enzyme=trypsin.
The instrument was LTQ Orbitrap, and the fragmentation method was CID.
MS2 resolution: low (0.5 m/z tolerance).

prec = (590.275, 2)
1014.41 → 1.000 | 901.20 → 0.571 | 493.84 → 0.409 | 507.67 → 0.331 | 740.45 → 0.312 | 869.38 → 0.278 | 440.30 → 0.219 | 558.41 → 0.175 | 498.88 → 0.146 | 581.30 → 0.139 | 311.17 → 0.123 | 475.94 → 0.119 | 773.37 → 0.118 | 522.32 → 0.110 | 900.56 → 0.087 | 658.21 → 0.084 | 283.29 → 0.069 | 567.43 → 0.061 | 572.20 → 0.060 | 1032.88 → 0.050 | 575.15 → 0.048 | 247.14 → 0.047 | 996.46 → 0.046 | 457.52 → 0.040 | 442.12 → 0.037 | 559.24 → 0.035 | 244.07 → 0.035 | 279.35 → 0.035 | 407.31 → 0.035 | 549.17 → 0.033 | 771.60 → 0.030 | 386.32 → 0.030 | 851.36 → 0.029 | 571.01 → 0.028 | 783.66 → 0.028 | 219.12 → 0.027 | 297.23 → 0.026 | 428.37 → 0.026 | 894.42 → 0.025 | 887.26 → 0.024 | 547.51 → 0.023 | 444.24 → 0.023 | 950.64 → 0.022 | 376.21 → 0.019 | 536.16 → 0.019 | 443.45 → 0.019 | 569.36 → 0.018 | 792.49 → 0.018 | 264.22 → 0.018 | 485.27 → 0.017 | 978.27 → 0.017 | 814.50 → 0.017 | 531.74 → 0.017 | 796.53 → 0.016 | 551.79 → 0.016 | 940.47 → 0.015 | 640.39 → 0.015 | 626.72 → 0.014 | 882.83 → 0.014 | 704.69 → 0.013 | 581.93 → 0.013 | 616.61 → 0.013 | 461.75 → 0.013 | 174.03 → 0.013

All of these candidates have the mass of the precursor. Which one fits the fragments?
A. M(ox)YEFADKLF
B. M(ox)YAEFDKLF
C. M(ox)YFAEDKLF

Best fit: A

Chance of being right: 99%
Fragment ions:
m/z 279.35: y(2)
m/z 407.31: y(3)
m/z 522.32: y(4)
m/z 297.23: y(5)^2
m/z 740.45: y(6)
m/z 869.38: y(7)
m/z 311.17: b(2)
m/z 440.30: b(3)
m/z 658.21: b(5)
m/z 773.37: b(6)
m/z 901.20: b(7)
m/z 1014.41: b(8)
m/z 851.36: y(7)-H2O
m/z 996.46: b(8)-H2O
m/z 498.88: b(8)-H2O^2
m/z 283.29: a(2)
m/z 507.67: b(8)^2 or y(8)-H2O^2
m/z 581.30: parent-H2O^2